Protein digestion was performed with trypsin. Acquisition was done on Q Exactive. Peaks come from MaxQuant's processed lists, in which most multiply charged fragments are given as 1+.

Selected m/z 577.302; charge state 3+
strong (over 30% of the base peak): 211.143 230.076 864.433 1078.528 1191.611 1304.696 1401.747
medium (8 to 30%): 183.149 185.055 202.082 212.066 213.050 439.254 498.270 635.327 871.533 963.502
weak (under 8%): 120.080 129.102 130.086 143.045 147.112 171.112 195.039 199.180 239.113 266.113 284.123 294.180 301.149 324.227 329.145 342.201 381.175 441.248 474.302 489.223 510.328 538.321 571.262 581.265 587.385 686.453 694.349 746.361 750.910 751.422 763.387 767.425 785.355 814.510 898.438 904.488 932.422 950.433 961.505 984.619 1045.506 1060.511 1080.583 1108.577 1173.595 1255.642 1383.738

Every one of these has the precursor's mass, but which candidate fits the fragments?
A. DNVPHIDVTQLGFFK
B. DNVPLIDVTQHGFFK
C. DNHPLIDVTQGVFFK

Answer: B

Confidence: confident, 99%
Peak assignments:
120.080 imm. F
129.102 y1-H2O
130.086 y1-NH3
147.112 y1
183.149 PL-CO internal
202.082 a2
211.143 PL internal
212.066 b2-H2O
213.050 b2-NH3
230.076 b2
294.180 y2
301.149 a3
324.227 PLI internal
329.145 b3
342.201 LID internal
439.254 PLID internal
441.248 y3
489.223 HGFF internal
498.270 y4
538.321 PLIDV internal
635.327 y5
746.361 y6-NH3
750.910 y13²⁺
763.387 y6
864.433 y7
963.502 y8
1060.511 y9-H2O
1078.528 y9
1173.595 y10-H2O
1191.611 y10
1304.696 y11
1383.738 y12-H2O
1401.747 y12